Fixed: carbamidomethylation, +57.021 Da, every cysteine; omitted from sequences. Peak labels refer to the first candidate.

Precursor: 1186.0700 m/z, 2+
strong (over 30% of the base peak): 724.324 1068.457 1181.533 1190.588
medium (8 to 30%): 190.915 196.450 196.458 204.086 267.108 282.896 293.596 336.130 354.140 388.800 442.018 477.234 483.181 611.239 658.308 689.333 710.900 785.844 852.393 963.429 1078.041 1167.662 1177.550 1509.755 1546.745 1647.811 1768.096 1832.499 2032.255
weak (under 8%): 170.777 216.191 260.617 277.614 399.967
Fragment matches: 689.333 -> y6, 852.393 -> y7 +Y, 1190.588 -> y10 +PIQ, 1546.745 -> y13 +ENI, 1647.811 -> y14 +T, 1078.041 -> y18^2+, 354.140 -> b3 +SEH, 483.181 -> b4 +E, 611.239 -> b5 +Q, 724.324 -> b6 +L, 1068.457 -> b9 +TEN, 1181.533 -> b10 +I, 963.429 -> y8-NH3, 336.130 -> b3-H2O, 1177.550 -> precursor-NH3^2+, 267.108 -> EH internal
Best hit: SEHEQLTENIPIQYNSGHFK
Estimated probability: 0.99
Modified residues: none
Chemical formula: C104H155N29O35
Monoisotopic mass: 2370.1240 Da
Explained intensity: 63%
Bond coverage: 10 of 19
Organism: Sparus aurata
Precursor neutral mass: 2370.125 Da

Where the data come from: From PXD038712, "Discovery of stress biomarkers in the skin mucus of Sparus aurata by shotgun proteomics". Species of origin: Sparus aurata. The sample: material: skin mucus; treatment: hypoxia. Proteolysis: trypsin. Note that the instrument was Q Exactive.